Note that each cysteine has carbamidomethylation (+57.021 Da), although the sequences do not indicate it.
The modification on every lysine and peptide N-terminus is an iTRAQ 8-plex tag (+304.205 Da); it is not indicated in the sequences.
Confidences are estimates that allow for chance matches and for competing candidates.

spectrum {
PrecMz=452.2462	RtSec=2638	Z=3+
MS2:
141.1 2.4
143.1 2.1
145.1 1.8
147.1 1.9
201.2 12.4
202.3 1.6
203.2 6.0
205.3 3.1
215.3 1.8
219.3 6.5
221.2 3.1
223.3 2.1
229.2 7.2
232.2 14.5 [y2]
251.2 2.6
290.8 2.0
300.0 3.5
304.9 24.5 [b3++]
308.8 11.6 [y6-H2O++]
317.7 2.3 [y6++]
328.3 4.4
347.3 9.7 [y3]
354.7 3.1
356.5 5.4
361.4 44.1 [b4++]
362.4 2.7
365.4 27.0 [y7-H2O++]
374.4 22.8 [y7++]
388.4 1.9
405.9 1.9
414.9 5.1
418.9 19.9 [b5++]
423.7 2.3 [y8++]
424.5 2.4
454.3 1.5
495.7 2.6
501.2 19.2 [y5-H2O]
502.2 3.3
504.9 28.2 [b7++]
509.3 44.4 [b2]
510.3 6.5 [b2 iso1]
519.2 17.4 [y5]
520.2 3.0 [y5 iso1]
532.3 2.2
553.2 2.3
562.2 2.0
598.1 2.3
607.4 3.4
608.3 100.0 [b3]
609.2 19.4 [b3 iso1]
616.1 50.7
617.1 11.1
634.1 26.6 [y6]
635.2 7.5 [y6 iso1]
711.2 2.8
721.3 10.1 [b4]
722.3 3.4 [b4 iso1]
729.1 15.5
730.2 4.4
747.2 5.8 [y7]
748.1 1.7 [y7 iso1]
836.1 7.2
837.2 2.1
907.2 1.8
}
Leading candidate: GFVLDATDGR
Confidence: 0.99
Mods: only the fixed ones
Chemical formula: C52[13C]7H95N16[15N]O19
Calculated monoisotopic mass: 1353.7195 Da
Cleavages seen: 6 of 9

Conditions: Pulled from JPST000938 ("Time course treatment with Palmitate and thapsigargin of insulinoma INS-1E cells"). Sample origin: Rattus rattus. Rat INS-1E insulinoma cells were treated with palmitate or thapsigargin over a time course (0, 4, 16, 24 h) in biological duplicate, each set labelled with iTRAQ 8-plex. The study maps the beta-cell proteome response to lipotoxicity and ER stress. Digestion enzyme: trypsin. The instrument in this experiment was LTQ Orbitrap Velos; ions were fragmented by CID. Expect fragment mass errors of up to 0.5 m/z.